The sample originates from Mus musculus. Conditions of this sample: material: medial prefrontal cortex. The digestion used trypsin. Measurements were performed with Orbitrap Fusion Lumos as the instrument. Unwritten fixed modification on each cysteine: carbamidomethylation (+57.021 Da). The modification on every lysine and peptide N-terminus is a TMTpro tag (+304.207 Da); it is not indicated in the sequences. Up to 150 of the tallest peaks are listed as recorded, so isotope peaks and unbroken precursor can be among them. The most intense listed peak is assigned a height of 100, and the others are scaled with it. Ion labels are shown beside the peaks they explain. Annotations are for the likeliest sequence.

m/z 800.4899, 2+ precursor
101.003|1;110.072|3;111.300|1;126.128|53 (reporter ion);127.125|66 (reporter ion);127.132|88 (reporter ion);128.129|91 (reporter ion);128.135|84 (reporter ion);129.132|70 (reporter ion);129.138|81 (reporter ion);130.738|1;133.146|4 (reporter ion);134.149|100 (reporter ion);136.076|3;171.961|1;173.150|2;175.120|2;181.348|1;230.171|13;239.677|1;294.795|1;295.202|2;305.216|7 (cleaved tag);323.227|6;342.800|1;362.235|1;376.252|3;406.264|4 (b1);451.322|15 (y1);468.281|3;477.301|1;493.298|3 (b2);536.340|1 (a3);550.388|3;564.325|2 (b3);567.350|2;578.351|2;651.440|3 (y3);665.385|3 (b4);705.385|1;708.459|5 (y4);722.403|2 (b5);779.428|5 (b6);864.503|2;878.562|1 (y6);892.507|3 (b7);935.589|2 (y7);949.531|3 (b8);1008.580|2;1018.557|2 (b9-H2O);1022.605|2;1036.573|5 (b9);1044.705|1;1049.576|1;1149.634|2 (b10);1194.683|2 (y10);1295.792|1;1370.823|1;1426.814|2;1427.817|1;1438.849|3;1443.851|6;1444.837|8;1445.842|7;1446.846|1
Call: TSATGGLGSIK
Estimated confidence: strong
Molecular formula: C57[13C]14H124N14[15N]4O22; Error: +10.2 ppm; Matched intensity: 88%; Bond coverage: 10 of 10; From protein: Neurofibromin (Nf1, Q04690); Protein positions: 2019-2029; Protein's organism: Mus musculus; Observed mass: 1598.965 Da